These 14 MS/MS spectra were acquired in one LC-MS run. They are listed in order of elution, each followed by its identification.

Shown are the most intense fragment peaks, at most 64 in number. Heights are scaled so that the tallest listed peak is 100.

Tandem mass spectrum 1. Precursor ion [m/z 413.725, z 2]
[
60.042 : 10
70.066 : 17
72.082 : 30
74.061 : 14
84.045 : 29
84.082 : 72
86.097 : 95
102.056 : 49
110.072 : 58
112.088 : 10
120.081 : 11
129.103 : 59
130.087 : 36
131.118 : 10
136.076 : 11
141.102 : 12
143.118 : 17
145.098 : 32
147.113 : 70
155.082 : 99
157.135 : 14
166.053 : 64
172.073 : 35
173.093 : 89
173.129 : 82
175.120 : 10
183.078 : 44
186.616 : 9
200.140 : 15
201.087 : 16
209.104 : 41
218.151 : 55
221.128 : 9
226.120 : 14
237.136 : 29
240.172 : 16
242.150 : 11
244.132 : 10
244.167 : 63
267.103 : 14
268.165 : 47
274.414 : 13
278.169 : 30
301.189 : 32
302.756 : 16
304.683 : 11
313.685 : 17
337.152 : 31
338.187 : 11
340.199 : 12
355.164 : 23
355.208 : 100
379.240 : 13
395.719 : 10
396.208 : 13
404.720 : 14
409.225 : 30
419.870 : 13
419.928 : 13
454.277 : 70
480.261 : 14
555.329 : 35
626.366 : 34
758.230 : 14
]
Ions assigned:
147.11 → y1
218.15 → y2
355.21 → y3
454.28 → y4
555.33 → y5
278.17 → y5²⁺
626.37 → y6
313.69 → y6²⁺
201.09 → b2
129.10 → y1-H2O
130.09 → y1-NH3
200.14 → y2-H2O
338.19 → y3-NH3
304.68 → y6-H2O²⁺
340.20 → y7-H2O²⁺
183.08 → b2-H2O
355.16 → b4-H2O
102.06 → a1
173.09 → a2
244.13 → a3
404.72 → parent-H2O²⁺
209.10 → internal HA
237.14 → internal VH
72.08 → immonium V
74.06 → immonium T
84.05 → immonium E-H2O
84.08 → immonium K-NH3
110.07 → immonium H
Interpretation: EAATVHAK
Reliability: 0.99
Could also be: -
PTMs: none
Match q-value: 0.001
From protein: LD15904p (pzg, Q9VP57)
Species: Drosophila melanogaster

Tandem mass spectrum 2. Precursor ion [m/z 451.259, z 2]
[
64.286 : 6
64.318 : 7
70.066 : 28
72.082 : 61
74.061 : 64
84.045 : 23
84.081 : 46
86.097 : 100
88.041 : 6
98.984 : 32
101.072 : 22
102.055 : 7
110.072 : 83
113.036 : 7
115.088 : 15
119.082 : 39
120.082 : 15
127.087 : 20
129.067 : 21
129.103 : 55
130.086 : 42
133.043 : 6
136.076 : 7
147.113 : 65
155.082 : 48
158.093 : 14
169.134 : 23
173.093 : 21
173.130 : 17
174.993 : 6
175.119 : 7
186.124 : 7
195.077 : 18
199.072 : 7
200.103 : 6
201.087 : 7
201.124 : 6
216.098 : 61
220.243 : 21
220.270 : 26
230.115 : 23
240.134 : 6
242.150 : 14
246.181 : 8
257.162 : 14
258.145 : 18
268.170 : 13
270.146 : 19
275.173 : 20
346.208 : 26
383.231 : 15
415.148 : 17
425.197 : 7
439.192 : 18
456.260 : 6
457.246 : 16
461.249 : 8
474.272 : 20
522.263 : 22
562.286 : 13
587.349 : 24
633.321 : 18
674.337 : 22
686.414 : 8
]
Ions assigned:
147.11 → y1
275.17 → y2
346.21 → y3
474.27 → y4
587.35 → y5
686.41 → y6
216.10 → b2
129.10 → y1-H2O
130.09 → y1-NH3
257.16 → y2-H2O
258.15 → y2-NH3
456.26 → y4-H2O
457.25 → y4-NH3
199.07 → b2-NH3
74.06 → a1
72.08 → immonium V
84.05 → immonium Q-NH3
84.08 → immonium K-NH3
86.10 → immonium L/I
101.07 → immonium Q
Interpretation: TNVIQAQK
Reliability: 0.99
Could also be: -
PTMs: none
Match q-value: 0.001

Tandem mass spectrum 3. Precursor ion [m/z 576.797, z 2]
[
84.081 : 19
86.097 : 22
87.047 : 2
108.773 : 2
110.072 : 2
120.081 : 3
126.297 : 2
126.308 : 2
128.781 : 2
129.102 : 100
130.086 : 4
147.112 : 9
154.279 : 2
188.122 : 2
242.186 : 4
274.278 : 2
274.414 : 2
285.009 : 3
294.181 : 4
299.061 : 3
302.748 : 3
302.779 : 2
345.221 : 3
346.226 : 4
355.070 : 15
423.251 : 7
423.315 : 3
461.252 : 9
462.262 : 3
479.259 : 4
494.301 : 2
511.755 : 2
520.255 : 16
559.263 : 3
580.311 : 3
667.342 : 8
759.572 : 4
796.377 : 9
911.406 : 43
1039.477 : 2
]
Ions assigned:
147.11 → y1
294.18 → y2
479.26 → y4
580.31 → y5
667.34 → y6
796.38 → y7
911.41 → y8
520.26 → y9²⁺
242.19 → b2
129.10 → y1-H2O
130.09 → y1-NH3
461.25 → y4-H2O
84.08 → immonium K-NH3
86.10 → immonium L/I
120.08 → immonium F
Interpretation: IKDESTGQFK
Reliability: 0.99
Could also be: -
PTMs: none
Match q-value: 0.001
From protein: Bifunctional methylenetetrahydrofolate dehydrogenase/cyclohydrolase, mitochondrial (Nmdmc, Q04448)
Species: Drosophila melanogaster

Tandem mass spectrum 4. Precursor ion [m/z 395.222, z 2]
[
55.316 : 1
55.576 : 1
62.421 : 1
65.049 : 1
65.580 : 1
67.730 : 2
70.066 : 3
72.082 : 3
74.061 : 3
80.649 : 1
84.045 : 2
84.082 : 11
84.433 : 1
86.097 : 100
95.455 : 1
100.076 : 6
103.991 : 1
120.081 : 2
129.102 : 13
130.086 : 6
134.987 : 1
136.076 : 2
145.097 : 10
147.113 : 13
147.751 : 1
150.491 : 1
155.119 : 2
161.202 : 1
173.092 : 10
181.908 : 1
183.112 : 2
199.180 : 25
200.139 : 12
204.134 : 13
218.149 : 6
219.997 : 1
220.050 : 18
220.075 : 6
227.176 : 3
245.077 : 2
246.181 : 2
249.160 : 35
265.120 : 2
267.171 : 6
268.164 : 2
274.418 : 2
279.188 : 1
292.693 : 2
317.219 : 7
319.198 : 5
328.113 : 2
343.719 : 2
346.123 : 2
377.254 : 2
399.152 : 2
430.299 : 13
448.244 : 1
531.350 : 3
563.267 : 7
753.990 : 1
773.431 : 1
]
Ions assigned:
147.11 → y1
218.15 → y2
319.20 → y3
448.24 → y4
563.27 → y5
227.18 → b2
129.10 → y1-H2O
130.09 → y1-NH3
200.14 → y2-H2O
199.18 → a2
145.10 → internal TA-CO
173.09 → internal TA
245.08 → internal DE
328.11 → internal DET-H2O
346.12 → internal DET
74.06 → immonium T
84.05 → immonium E-H2O
84.08 → immonium K-NH3
86.10 → immonium L/I
Interpretation: LLDETAK
Reliability: 0.98
Could also be: -
PTMs: none
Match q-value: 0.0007
From protein: Lamin-C (LamC, Q03427)
Species: Drosophila melanogaster

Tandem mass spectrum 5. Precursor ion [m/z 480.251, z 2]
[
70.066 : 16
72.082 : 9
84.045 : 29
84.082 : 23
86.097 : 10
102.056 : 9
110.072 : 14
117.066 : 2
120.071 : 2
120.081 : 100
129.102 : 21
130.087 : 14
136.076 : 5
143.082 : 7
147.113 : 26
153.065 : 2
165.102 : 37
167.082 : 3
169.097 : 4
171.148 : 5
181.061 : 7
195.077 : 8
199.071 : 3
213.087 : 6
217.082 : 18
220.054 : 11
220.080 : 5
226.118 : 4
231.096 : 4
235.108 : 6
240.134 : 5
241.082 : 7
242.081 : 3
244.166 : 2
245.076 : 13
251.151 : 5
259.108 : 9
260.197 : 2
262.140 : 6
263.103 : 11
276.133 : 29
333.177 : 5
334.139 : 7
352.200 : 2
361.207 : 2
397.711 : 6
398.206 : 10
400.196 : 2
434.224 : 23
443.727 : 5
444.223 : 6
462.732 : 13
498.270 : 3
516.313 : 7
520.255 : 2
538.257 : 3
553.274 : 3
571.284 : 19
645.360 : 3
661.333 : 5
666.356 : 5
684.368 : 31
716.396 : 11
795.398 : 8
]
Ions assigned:
147.11 → y1
333.18 → y3
434.22 → y4
571.28 → y5
684.37 → y6
276.13 → b2
129.10 → y1-H2O
130.09 → y1-NH3
553.27 → y5-H2O
666.36 → y6-H2O
795.40 → y7-NH3
397.71 → y7-H2O²⁺
398.21 → y7-NH3²⁺
259.11 → b2-NH3
251.15 → internal LH
352.20 → internal LHT
84.05 → immonium E-H2O
84.08 → immonium K-NH3
86.10 → immonium L/I
102.06 → immonium E
110.07 → immonium H
120.08 → immonium F
Interpretation: FQLHTGEK
Reliability: 0.99
Could also be: -
PTMs: none
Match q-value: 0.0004

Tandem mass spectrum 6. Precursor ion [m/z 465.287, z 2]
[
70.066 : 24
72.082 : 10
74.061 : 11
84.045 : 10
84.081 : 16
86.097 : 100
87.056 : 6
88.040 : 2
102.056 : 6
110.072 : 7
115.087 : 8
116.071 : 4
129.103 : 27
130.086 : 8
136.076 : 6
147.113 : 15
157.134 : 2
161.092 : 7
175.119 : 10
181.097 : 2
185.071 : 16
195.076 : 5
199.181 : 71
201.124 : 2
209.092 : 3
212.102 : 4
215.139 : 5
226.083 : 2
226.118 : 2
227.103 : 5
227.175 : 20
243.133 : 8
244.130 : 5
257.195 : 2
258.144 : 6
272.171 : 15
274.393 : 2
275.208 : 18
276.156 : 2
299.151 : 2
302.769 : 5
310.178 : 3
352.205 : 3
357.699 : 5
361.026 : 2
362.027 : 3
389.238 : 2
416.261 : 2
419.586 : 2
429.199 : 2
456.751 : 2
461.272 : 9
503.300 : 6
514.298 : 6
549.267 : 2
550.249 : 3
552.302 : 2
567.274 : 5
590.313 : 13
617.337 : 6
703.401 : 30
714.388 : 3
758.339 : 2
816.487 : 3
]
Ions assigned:
147.11 → y1
275.21 → y2
461.27 → y4
590.31 → y5
703.40 → y6
352.21 → y6²⁺
816.49 → y7
227.18 → b2
129.10 → y1-H2O
130.09 → y1-NH3
199.18 → a2
215.14 → internal IE-CO
243.13 → internal IE
244.13 → internal DK
429.20 → internal IEAD
84.05 → immonium E-H2O
84.08 → immonium K-NH3
86.10 → immonium L/I
88.04 → immonium D
102.06 → immonium E
Interpretation: LIIEADKK
Reliability: 0.99
Could also be: -
PTMs: none
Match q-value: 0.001

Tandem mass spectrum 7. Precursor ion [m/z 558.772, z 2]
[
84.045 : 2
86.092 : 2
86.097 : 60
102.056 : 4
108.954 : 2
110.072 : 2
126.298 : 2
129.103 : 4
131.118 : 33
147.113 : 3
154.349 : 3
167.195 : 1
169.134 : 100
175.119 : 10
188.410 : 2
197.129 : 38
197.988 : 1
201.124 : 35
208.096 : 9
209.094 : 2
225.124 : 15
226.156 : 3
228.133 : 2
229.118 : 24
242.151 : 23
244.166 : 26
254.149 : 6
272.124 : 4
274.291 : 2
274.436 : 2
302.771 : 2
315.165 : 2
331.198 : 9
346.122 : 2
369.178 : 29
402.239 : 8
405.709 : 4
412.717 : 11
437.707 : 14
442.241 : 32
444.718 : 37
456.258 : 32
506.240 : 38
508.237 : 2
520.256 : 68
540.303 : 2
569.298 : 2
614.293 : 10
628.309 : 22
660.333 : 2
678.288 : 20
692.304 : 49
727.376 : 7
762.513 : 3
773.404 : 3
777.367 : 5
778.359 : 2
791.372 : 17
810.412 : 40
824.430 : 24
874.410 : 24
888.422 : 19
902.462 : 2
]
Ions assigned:
175.12 → y1
520.26 → y4
692.30 → y6
791.37 → y7
888.42 → y8
444.72 → y8²⁺
229.12 → b2
456.26 → y4-CH4SO
628.31 → y6-CH4SO
727.38 → y7-CH4SO
824.43 → y8-CH4SO
412.72 → y8-CH4SO²⁺
201.12 → a2
254.15 → internal PVG
272.12 → internal VGD
369.18 → internal PVGD
84.05 → immonium E-H2O
102.06 → immonium E
Interpretation: VEPVGDPTM(+15.99)R
Reliability: 0.99
Could also be: -
PTMs: oxidation on M9
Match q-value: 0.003

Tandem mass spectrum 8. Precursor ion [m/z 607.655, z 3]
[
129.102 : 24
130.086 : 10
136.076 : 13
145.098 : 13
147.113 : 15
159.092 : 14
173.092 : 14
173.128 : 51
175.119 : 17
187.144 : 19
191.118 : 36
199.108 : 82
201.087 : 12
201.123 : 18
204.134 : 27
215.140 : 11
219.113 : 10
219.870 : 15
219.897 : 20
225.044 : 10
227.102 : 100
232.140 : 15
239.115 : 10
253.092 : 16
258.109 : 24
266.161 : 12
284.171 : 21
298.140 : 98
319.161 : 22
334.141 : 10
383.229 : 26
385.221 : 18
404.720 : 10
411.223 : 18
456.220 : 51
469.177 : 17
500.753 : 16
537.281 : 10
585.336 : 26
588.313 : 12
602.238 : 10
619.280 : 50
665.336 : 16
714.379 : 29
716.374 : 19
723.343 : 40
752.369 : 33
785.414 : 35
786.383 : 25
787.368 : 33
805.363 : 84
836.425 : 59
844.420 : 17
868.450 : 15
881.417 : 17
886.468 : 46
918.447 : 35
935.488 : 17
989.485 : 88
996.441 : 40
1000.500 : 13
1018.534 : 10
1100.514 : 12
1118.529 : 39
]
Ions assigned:
147.11 → y1
284.17 → y2
385.22 → y3
585.34 → y5
714.38 → y6
785.41 → y7
886.47 → y8
201.12 → b2
537.28 → b5
723.34 → b7
836.43 → b8
935.49 → b9
129.10 → y1-H2O
130.09 → y1-NH3
266.16 → y2-H2O
868.45 → y8-H2O
1018.53 → b10-H2O
173.13 → a2
Interpretation: SIQAHGELVTAETVTHK
Reliability: 0.99
Could also be: -
PTMs: none
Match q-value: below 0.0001
From protein: Phenylalanine--tRNA ligase alpha subunit (alpha-PheRS, Q9W3J5)
Species: Drosophila melanogaster

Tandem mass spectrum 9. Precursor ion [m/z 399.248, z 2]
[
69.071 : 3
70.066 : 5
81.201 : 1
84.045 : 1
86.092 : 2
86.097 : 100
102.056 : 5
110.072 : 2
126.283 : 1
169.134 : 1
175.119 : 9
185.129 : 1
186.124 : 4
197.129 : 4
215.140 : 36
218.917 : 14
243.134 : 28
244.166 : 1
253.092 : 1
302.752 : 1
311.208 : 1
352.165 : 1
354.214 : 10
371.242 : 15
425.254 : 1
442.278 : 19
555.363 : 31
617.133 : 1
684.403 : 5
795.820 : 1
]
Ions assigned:
175.12 → y1
371.24 → y3
442.28 → y4
555.36 → y5
684.40 → y6
243.13 → b2
354.21 → y3-NH3
425.25 → y4-NH3
215.14 → a2
169.13 → internal PV-CO
185.13 → internal IA
197.13 → internal PV
70.07 → immonium P
84.05 → immonium E-H2O
86.10 → immonium L/I
102.06 → immonium E
Interpretation: IEIAPVR
Reliability: 0.99
Could also be: -
PTMs: none
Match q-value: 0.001
From protein: PDZ and LIM domain protein Zasp (Zasp52, A1ZA47)
Species: Drosophila melanogaster

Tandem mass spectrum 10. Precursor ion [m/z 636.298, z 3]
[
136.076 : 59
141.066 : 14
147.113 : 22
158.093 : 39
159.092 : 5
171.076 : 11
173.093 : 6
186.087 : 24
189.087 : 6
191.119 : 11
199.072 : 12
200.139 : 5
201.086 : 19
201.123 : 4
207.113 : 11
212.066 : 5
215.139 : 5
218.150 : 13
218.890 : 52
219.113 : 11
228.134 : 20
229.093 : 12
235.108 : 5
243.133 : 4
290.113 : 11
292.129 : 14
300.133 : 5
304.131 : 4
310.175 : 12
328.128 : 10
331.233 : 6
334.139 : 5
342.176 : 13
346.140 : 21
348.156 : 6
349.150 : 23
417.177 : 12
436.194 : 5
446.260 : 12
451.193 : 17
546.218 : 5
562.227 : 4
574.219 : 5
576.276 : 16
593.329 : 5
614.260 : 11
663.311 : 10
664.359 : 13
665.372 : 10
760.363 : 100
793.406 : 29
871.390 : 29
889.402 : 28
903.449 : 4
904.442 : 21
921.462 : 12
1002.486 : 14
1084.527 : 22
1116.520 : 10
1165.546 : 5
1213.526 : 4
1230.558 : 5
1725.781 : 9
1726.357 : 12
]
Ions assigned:
147.11 → y1
310.18 → y2
576.28 → y4
663.31 → y5
760.36 → y6
889.40 → y7
1002.49 → y8
1116.52 → y9
1230.56 → y10
871.39 → y7-H2O
436.19 → y7-H2O²⁺
1213.53 → y10-NH3
199.07 → b2-H2O
346.14 → b3-H2O
417.18 → b4-H2O
546.22 → b5-H2O
189.09 → a2
342.18 → internal LNN
348.16 → internal FAE
451.19 → internal EPSH
614.26 → internal PSHEY
136.08 → immonium Y
Interpretation: ESFAELNNLEPSHEYK
Reliability: 0.99
Could also be: -
PTMs: none
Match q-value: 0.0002
From protein: Bent, isoform F (bt, D1YSG0)
Species: Drosophila melanogaster
Further peaks fit a co-eluting peptide: NAYQEAFDIAK, 2+, precursor 635.31. Ions: b2 186.09, y2 218.15, y3 331.23, b3 349.15, y4 446.26, y5 593.33, y7 793.41, y8 921.46, y9 1084.53

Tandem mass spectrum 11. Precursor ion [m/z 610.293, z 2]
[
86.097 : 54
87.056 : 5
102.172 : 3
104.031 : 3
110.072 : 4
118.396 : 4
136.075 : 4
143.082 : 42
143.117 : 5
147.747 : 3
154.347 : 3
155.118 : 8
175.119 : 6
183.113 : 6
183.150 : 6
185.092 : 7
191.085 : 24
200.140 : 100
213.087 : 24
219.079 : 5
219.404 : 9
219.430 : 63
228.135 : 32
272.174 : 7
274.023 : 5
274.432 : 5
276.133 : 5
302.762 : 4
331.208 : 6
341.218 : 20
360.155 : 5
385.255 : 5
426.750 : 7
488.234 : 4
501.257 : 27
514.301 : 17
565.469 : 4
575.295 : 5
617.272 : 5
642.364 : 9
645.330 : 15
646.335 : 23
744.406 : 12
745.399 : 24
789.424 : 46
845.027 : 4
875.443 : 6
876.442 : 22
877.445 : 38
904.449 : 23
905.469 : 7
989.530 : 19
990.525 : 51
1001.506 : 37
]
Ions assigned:
175.12 → y1
272.17 → y2
385.26 → y3
514.30 → y4
642.36 → y5
789.42 → y6
904.45 → y7
1001.51 → y8
501.26 → y8²⁺
219.08 → b2
191.09 → a2
360.16 → internal PDF
86.10 → immonium L/I
Interpretation: SMPDFQELPR
Reliability: 0.99
Could also be: -
PTMs: none
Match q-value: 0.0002
From protein: Junctophilin (jp, Q966S5)
Species: Drosophila melanogaster

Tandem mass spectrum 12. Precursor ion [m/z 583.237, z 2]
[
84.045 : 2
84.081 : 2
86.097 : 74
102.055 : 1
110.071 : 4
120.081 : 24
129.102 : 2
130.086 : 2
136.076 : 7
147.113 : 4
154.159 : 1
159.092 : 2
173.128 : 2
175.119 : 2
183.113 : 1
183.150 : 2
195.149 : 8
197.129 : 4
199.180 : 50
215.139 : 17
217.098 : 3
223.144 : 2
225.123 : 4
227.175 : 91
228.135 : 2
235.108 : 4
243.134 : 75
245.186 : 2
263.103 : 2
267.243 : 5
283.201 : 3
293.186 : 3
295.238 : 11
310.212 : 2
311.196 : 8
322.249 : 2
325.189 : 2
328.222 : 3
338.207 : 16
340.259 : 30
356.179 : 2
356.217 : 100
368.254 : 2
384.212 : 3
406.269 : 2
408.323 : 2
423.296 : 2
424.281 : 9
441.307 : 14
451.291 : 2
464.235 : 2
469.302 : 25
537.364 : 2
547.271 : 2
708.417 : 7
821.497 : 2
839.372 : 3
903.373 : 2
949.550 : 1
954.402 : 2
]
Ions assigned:
147.11 → y1
464.24 → y3
903.37 → y6
263.10 → b2
129.10 → y1-H2O
130.09 → y1-NH3
547.27 → y4-CH4SO
839.37 → y6-CH4SO
954.40 → y7-CH4SO
235.11 → a2
84.05 → immonium E-H2O
84.08 → immonium K-NH3
102.06 → immonium E
120.08 → immonium F
136.08 → immonium Y
159.09 → immonium W
Interpretation: FDYEM(+15.99)WMK
Reliability: 0.85
Could also be: another sequence or form [0.15]
PTMs: oxidation on M5
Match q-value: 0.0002

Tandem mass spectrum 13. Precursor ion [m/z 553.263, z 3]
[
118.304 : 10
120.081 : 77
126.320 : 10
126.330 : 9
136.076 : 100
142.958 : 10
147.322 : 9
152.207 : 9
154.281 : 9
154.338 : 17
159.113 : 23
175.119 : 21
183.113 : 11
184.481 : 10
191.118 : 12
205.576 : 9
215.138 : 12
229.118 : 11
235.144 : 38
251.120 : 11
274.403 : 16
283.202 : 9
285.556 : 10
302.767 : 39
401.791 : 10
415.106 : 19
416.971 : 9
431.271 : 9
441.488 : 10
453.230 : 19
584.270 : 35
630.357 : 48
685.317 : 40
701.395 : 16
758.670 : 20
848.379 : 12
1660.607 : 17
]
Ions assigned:
175.12 → y1
453.23 → y3
584.27 → y4
685.32 → y5
848.38 → y6
235.14 → a2
229.12 → internal EV
120.08 → immonium F
136.08 → immonium Y
Interpretation: VYEVATFYTMFMR
Reliability: 0.90
Could also be: -
PTMs: none
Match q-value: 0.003
From protein: GH08937p (ND-24, Q7JYN2)
Species: Drosophila melanogaster

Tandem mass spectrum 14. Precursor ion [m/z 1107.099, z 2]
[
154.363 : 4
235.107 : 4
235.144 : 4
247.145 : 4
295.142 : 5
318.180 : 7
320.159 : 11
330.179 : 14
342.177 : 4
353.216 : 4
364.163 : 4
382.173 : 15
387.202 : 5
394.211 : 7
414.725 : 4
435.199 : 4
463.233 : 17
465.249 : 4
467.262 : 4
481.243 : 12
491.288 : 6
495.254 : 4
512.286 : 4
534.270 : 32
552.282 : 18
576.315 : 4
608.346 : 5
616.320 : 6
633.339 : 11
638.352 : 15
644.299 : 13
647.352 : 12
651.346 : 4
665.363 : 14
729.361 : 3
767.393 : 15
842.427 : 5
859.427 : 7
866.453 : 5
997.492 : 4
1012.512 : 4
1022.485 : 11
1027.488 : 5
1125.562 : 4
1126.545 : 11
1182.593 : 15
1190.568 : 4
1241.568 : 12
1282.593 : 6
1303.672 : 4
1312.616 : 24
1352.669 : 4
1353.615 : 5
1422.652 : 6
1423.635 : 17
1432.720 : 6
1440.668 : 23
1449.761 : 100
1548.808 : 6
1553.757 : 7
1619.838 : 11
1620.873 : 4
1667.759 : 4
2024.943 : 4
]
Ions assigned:
608.35 → y5
1012.51 → y8
1125.56 → y9
1182.59 → y10
1449.76 → y13
1548.81 → y14
1619.84 → y15
495.25 → b4
665.36 → b6
1432.72 → y13-NH3
330.18 → b3-H2O
576.32 → b5-H2O
647.35 → b6-H2O
467.26 → a4
318.18 → internal FVA
364.16 → internal SFF-H2O
382.17 → internal SFF
394.21 → internal FFV
465.25 → internal FFVA
481.24 → internal SFFV
Interpretation: LSFFVAVPAVGLC(+57.02)MLNAYLK
Reliability: 0.90
Could also be: -
PTMs: carbamidomethylation on C13
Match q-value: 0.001
From protein: Levy, isoform A (levy, Q9W1N3)
Species: Drosophila melanogaster
Further peaks fit a co-eluting peptide: VYGLNNIQADEMVEFSSGLK, 2+, precursor 1107.54. Ions: b3 320.16, y7 767.39, y8 866.45, y9 997.49, y10 1126.55, y11 1241.57

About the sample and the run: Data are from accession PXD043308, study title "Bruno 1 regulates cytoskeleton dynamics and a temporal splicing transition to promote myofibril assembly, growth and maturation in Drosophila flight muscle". The sample analysed here came from Drosophila melanogaster. Cleaved with trypsin. Fragmentation: HCD; instrument: Q Exactive HF.